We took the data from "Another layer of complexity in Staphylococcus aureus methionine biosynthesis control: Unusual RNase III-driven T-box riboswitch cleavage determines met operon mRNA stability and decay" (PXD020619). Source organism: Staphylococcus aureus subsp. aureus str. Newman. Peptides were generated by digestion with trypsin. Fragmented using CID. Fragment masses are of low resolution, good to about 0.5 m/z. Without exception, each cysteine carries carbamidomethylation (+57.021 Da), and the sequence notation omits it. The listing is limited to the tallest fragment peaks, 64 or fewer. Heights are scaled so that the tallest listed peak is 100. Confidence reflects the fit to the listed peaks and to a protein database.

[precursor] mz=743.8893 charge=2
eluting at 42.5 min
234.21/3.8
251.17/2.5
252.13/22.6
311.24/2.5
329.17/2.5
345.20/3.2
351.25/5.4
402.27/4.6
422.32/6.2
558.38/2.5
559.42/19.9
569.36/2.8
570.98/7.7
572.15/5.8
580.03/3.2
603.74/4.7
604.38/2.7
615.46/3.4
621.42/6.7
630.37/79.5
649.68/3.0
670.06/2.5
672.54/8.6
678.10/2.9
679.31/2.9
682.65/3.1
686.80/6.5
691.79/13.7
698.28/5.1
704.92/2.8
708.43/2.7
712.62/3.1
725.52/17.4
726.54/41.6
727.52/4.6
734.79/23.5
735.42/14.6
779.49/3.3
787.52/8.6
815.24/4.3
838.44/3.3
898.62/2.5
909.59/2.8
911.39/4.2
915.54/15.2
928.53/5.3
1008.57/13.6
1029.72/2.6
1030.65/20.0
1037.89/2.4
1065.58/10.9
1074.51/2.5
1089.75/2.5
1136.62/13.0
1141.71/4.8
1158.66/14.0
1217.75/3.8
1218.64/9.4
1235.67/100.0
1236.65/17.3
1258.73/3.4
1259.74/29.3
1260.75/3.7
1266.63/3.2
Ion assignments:
| m/z | ion |
|---|---|
| 234.21 | y2-H2O |
| 252.13 | y2 |
| 311.24 | b3-H2O |
| 329.17 | b3 |
| 351.25 | y3 |
| 422.32 | y4 |
| 559.42 | y5 |
| 580.03 | y10 2+ |
| 630.37 | y11 2+ |
| 672.54 | y6 |
| 734.79 | prec-H2O 2+ |
| 787.52 | y7 |
| 898.62 | y8-NH3 |
| 911.39 | b8-NH3 |
| 915.54 | y8 |
| 928.53 | b8 |
| 1030.65 | y9 |
| 1065.58 | b9 |
| 1136.62 | b10 |
| 1141.71 | y10-NH3 |
| 1158.66 | y10 |
| 1217.75 | b11-H2O |
| 1218.64 | b11-NH3 |
| 1235.67 | b11 |
| 1236.65 | b11 isotope |
| 1259.74 | y11 |
| 1260.75 | y11 isotope |
Best match: NITQDQDIHAVPK(+8.01)
Posterior probability: 99%
Not ruled out: none
Modifications: a heavy SILAC label on K13; Formula: C57[13C]6H103N17[15N]2O22; Calculated mass: 1485.7667 Da; Error: -1.8 ppm; Organism: Staphylococcus aureus; Measured neutral mass: 1485.764 Da